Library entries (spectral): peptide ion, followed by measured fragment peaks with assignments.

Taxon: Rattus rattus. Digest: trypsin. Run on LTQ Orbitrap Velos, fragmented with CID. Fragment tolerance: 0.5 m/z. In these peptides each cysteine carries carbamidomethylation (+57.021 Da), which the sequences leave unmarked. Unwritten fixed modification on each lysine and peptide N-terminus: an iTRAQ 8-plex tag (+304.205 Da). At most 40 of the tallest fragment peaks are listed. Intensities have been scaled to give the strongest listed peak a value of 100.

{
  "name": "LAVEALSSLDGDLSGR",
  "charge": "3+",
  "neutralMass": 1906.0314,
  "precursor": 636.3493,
  "ions": [[232.17, 20, "y2"], [319.23, 27, "y3"], [394.86, 22], [451.46, 52, "b6++ or y9-H2O++"], [475.19, 53], [485.90, 20], [489.40, 14, "b2"], [494.78, 17, "y10-H2O++ or b7++"], [514.39, 18], [520.50, 37], [523.40, 17], [529.42, 30, "b8-H2O++"], [537.45, 14], [580.36, 74], [586.05, 64, "b9-H2O++"], [588.58, 17, "b3"], [591.41, 14], [594.60, 16], [600.51, 13], [601.22, 16], [604.47, 49, "y6"], [605.36, 14, "y6 M+1"], [608.40, 16], [652.57, 15, "b10++"], [717.58, 18, "b4"], [719.38, 81, "y7"], [720.42, 22, "y7 M+1"], [738.62, 21, "b12++"], [788.47, 45, "b5"], [794.95, 24, "b13++"], [795.56, 15], [829.81, 17], [832.50, 25, "y8"], [833.47, 14, "y8 M+1"], [838.78, 100, "b14++"], [853.76, 13], [901.55, 35, "b6"], [919.50, 18, "y9"], [970.67, 21, "b7-H2O"], [1057.65, 18, "b8-H2O"]]
}
Probability: 99%

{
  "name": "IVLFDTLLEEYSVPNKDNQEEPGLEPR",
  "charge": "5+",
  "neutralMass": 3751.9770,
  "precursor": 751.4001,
  "ions": [[272.21, 9, "y2"], [334.90, 27, "y6++"], [517.46, 13, "b2"], [544.99, 28], [554.08, 12], [610.61, 21, "b8++ or y13+++"], [626.56, 14], [630.52, 44, "b3"], [631.43, 14, "b3 M+1"], [643.28, 61, "y14+++"], [668.42, 100, "y6"], [669.46, 34, "y6 M+1"], [675.19, 20, "b9++"], [676.37, 18], [705.41, 14, "y16+++"], [777.67, 11, "b4"], [796.24, 11], [797.41, 17, "y7"], [802.19, 11], [803.11, 13], [814.46, 12], [821.22, 9, "b11++"], [845.70, 29, "y19+++"], [846.60, 9], [855.75, 20], [864.76, 13], [883.67, 39], [905.33, 35, "b13-H2O++"], [906.24, 10], [934.14, 14], [964.22, 54, "y14++"], [965.15, 11], [975.60, 14, "b6-H2O"], [990.76, 10], [993.72, 18, "b6"], [1029.38, 26], [1030.07, 15], [1106.71, 19, "b7"], [1107.78, 12, "b7 M+1"], [1259.65, 15]]
}
Probability: 99%

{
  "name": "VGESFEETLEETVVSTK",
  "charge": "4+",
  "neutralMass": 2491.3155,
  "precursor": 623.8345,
  "ions": [[404.18, 59, "b1"], [451.41, 67, "y1"], [452.36, 17, "y1 M+1"], [477.23, 11], [508.30, 17], [540.56, 16], [541.59, 14], [552.34, 37, "y2"], [572.00, 11], [573.82, 35], [579.84, 29], [581.04, 27], [583.47, 19, "b8-H2O++"], [590.27, 41, "b3"], [592.27, 15, "b8++"], [592.89, 15], [639.52, 100, "y3"], [640.43, 40, "y3 M+1"], [641.80, 15], [649.17, 12, "b9++"], [655.54, 17, "y9++"], [659.48, 28, "b4-H2O"], [669.72, 10], [677.40, 25, "b4"], [702.49, 21], [738.53, 45, "y4"], [739.52, 12, "y4 M+1"], [752.61, 13], [770.63, 28, "y11++"], [810.69, 35], [819.65, 23, "b12-H2O++ or y5-H2O"], [824.55, 25, "b5"], [825.67, 11, "b5 M+1"], [828.65, 14, "b12++"], [835.18, 47, "y12++"], [860.17, 43], [869.24, 37, "b13-H2O++"], [878.21, 11, "b13++"], [928.21, 11], [953.49, 18, "b6"]]
}
Probability: 99%

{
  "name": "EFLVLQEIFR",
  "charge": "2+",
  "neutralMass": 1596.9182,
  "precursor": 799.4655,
  "ions": [[434.38, 46, "b1"], [435.41, 19, "y3"], [553.33, 9, "a2"], [564.45, 10, "y4"], [580.36, 7], [581.40, 45, "b2"], [666.59, 17, "a3"], [675.36, 10], [692.48, 25, "y5"], [693.49, 7, "y5 M+1"], [694.46, 65, "b3"], [695.60, 22, "b3 M+1"], [805.54, 19, "y6"], [806.60, 10, "y6 M+1"], [866.28, 6], [904.66, 63, "y7"], [905.69, 21, "y7 M+1"], [906.71, 26, "b5"], [907.71, 7, "b5 M+1"], [1017.77, 61, "y8"], [1018.66, 20, "y8 M+1"], [1035.81, 9], [1163.79, 22, "b7"], [1164.73, 100, "y9"], [1165.84, 44, "y9 M+1"], [1275.80, 8], [1276.86, 15, "b8"], [1277.80, 6, "b8 M+1"], [1293.79, 92], [1294.77, 45], [1375.86, 6], [1377.93, 9], [1378.87, 7], [1379.80, 12], [1380.84, 10], [1452.07, 9], [1453.97, 12], [1454.88, 6], [1455.80, 11], [1456.86, 8]]
}
Probability: 99%